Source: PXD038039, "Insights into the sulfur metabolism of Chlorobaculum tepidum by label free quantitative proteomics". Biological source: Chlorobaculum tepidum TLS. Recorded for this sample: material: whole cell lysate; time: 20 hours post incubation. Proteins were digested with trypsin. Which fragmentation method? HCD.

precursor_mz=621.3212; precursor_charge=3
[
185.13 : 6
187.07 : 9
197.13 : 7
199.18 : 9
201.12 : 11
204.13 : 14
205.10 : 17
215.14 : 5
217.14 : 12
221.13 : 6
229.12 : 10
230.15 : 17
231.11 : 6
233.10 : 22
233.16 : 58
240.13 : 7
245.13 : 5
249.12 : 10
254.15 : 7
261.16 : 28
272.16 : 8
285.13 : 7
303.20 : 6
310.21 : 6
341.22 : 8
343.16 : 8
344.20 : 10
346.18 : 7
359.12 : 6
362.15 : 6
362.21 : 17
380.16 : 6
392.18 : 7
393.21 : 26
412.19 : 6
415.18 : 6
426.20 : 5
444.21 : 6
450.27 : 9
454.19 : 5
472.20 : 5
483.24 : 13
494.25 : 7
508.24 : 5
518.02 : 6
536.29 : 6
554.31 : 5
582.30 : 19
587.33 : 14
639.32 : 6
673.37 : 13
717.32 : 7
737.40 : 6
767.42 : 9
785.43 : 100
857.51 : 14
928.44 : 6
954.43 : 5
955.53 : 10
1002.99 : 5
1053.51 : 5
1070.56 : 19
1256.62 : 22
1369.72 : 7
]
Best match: LFTMLGEN(deam)GIPTHFVGK [confident, 99%]
Modified residues: deamidation on N8; Chemical formula: C86H132N20O24S; Calculated mass: 1860.9444 Da; Protein match: Phosphoribosylaminoimidazole-succinocarboxamide synthase (purC, Q8KDT4); Position in protein: 57-73; Observed mass: 1860.942 Da; Residues whose order the peaks leave open: L1-F2, G6-E7, G9-I10, P11-T12, G16-K17
Fragment assignments:
- 785.43: y(7)
- 233.16: a(2)
- 261.16: b(2)
- 393.21: y(7)^2
- 233.10: int. TM
- 1256.62: y(12)
- 1070.56: y(10)
- 582.30: int. PTHFV
- 362.21: b(3)
- 205.10: int. TM-CO
- 587.33: y(5)
- 204.13: y(2)
- 483.24: int. PTHF
- 217.14: int. ML-CO
- 249.12: int. FT
- 955.53: y(9)
- 344.20: b(3)-H2O
- 187.07: int. GE
- 450.27: y(4)
- 767.42: y(7)-H2O
- 285.13: int. HF
- 1369.72: y(13)
- 346.18: int. TML
- 221.13: int. FT-CO
- 362.15: int. FTM-H2O
- 303.20: y(3)
- 231.11: int. FT-H2O
- 380.16: int. FTM
- 359.12: int. GEN(deam)G
- 415.18: int. LGEN(deam)
- 639.32: int. PTHFVG
- 245.13: int. ML